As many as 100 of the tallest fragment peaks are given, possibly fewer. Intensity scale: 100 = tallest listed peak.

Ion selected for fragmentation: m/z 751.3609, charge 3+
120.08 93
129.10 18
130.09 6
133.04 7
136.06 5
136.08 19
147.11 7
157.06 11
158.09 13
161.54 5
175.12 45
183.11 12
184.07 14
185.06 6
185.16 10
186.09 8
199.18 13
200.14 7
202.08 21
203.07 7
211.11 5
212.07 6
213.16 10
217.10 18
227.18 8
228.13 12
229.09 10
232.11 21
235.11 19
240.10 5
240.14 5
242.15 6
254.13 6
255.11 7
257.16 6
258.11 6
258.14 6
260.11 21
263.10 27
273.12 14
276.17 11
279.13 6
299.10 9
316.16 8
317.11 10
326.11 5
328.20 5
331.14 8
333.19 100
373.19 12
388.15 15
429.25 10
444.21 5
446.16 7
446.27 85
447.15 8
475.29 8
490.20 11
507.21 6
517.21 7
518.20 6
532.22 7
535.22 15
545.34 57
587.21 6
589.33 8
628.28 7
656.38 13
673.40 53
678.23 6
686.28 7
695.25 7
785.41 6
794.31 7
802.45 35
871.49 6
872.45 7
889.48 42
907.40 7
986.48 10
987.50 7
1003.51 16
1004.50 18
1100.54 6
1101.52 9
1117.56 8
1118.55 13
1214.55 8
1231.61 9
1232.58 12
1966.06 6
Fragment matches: 175.12 [y1]; 276.17 [y2]; 333.19 [y3]; 446.27 [y4]; 545.34 [y5]; 673.40 [y6]; 802.45 [y7]; 889.48 [y8]; 1004.50 [y9]; 1118.55 [y10]; 1232.58 [y11]; 263.10 [b2]; 535.22 [b5]; 695.25 [b6]; 794.31 [b7]; 907.40 [b8]; 158.09 [y1-NH3]; 316.16 [y3-NH3]; 429.25 [y4-NH3]; 656.38 [y6-NH3]; 328.20 [y6-H2O++]; 785.41 [y7-NH3]; 872.45 [y8-NH3]; 986.48 [y9-H2O]; 1100.54 [y10-H2O]; 1101.52 [y10-NH3]; 446.16 [b4-H2O]; 447.15 [b4-NH3]; 517.21 [b5-H2O]; 235.11 [a2]; 184.07 [int(SN-H2O)]; 185.06 [int(DS-H2O)]; 185.16 [int(VL-CO)]; 186.09 [int(NA)]; 199.18 [int(LL-CO)]; 200.14 [int(LN-CO)]; 202.08 [int(SN)]; 203.07 [int(DS)]; 213.16 [int(VL)]; 227.18 [int(LL)]; 228.13 [int(LN)]; 229.09 [int(NN)]; 232.11 [int(C[Carbamidomethyl]V-CO)]; 240.10 [int(EQ-H2O)]; 255.11 [int(SNA-H2O)]; 258.11 [int(EQ)]; 260.11 [int(C[Carbamidomethyl]V)]; 273.12 [int(SNA)]; 299.10 [int(DSN-H2O)]; 317.11 [int(DSN)]; 331.14 [int(AC[Carbamidomethyl]V)]; 373.19 [int(C[Carbamidomethyl]VL)]; 388.15 [int(DSNA)]; 444.21 [int(SEQV)]; 120.08 [imm F]; 133.04 [imm C(cam)]
Leading candidate: FDSNAC[Carbamidomethyl]VLLNNN[Deamidated]SEQVIGTR
Match probability: 0.70
Other candidates: FDSNAC[Carbamidomethyl]VLLNN[Deamidated]NSEQVIGTR 0.20; FDSNAC[Carbamidomethyl]VLLN[Deamidated]NNSEQVIGTR 0.05
Species: Proteus mirabilis

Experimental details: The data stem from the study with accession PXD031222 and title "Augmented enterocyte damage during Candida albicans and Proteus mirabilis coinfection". Species in the dataset: Candida albicans and Proteus mirabilis HI4320. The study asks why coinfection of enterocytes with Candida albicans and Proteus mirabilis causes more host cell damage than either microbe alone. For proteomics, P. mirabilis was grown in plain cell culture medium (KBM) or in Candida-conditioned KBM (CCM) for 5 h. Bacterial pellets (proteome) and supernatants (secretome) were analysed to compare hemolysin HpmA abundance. Proteins were digested with trypsin. The instrument used was Q Exactive HF.